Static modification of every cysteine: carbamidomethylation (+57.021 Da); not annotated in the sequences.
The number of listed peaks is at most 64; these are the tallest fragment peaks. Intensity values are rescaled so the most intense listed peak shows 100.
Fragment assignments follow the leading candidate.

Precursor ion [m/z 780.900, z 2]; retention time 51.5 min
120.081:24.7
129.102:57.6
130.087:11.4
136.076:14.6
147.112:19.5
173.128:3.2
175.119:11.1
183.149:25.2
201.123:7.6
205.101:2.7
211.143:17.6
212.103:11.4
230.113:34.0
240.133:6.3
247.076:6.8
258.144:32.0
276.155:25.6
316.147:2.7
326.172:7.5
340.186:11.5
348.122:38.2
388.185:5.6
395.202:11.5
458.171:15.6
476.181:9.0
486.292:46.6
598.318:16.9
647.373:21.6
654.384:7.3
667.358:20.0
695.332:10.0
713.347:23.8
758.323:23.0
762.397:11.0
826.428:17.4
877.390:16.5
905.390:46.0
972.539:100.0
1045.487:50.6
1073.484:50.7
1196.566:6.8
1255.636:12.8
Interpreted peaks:
- y1 +K, 147.11
- y6, 647.37
- y7 +D, 762.40
- y9 +PL, 972.54
- b3 +GAT, 230.11
- b5 +MD, 476.18
- y1-H2O, 129.10
- y1-NH3, 130.09
- y4-NH3, 486.29
- b3-H2O, 212.10
- b5-H2O, 458.17
- int. DIP, 326.17
- int. TMD, 348.12
- int. DSGK, 388.19
- int. PLDSGK, 598.32
Best candidate: GATMDIPLDSGKDLK
Conf.: 0.90
Modifications: none
Theoretical neutral mass: 1559.7865 Da
Cleavages seen: 6 of 14
Observed mass: 1559.785 Da

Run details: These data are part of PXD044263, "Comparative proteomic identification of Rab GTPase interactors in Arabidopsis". The sample was taken from Arabidopsis thaliana. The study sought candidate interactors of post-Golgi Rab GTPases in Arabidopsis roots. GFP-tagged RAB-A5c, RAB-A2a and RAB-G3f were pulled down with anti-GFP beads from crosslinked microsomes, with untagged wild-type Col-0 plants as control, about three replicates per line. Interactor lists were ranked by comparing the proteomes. The protease used was trypsin. Which instrument? Q Exactive.